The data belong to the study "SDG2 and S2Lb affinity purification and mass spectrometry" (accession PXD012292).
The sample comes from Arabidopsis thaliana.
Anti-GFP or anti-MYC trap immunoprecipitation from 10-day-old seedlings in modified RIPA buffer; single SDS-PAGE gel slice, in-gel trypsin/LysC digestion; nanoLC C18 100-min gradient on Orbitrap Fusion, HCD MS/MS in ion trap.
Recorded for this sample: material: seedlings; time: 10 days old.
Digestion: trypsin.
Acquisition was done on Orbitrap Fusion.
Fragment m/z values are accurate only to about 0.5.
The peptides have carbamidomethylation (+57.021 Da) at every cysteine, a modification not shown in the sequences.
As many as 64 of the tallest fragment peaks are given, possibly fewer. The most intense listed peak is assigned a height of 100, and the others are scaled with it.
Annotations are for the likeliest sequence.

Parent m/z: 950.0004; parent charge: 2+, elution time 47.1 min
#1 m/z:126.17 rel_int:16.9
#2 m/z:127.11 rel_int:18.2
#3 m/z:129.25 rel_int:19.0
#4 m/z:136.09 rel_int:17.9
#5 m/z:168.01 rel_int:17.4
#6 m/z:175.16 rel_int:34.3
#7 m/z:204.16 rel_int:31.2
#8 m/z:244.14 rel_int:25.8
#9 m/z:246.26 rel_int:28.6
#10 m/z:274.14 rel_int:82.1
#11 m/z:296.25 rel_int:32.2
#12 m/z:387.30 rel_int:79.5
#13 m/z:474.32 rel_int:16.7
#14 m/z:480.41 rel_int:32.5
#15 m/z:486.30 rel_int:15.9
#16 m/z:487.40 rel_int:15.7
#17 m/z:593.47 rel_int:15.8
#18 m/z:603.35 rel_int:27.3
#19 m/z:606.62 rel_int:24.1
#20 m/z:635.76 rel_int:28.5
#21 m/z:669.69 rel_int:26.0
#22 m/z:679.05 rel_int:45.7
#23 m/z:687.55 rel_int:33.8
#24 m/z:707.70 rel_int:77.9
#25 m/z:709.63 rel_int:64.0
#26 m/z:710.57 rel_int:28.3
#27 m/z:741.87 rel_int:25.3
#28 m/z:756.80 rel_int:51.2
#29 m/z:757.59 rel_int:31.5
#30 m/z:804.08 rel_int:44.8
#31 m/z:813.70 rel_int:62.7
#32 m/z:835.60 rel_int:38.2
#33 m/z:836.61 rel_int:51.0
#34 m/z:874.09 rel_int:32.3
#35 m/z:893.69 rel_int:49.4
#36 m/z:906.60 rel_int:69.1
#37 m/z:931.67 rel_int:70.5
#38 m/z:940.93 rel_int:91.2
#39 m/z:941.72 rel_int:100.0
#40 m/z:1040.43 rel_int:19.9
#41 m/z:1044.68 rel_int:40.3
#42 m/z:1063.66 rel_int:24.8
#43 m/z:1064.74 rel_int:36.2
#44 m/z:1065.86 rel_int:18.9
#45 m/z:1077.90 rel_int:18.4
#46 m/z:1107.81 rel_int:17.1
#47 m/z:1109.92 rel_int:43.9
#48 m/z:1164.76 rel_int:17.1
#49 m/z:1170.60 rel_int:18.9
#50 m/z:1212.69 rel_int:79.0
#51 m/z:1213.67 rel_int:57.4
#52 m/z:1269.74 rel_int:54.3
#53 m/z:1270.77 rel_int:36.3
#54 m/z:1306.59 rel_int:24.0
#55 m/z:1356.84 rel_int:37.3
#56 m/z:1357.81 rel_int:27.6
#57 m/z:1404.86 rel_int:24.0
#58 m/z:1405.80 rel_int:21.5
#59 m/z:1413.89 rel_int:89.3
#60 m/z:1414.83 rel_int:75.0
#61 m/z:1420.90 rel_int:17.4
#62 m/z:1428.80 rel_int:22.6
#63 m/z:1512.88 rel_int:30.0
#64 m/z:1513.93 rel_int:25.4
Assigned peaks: 175.16: y1 | 480.41: y4 | 593.47: y5 | 836.61: y8 | 1044.68: y10 | 1212.69: y12 | 1269.74: y13 | 635.76: y13++ | 1356.84: y14 | 679.05: y14++ | 1413.89: y15 | 707.70: y15++ | 1512.88: y16 | 813.70: y17++ | 893.69: y18++ | 274.14: b2 | 387.30: b3 | 486.30: b4 | 687.55: b7 | 1063.66: b11 | 1164.76: b12 | 246.26: y2 or a2 | 940.93: precursor-H2O++ | 136.09: imm Y | 1213.67: y12 M+1 | 1270.77: y13 M+1 | 1357.81: y14 M+1 | 1414.83: y15 M+1 | 1513.93: y16 M+1
Call: LCIVGSGPAAHTAAIYAAR
Confidence: very high, 99%
Molecular formula: C83H135N25O24S | Theoretical neutral mass: 1897.9833 Da | Intensity explained: 55% | Cleavages seen: 13 of 18 | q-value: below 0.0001 | Measured neutral mass: 1897.986 Da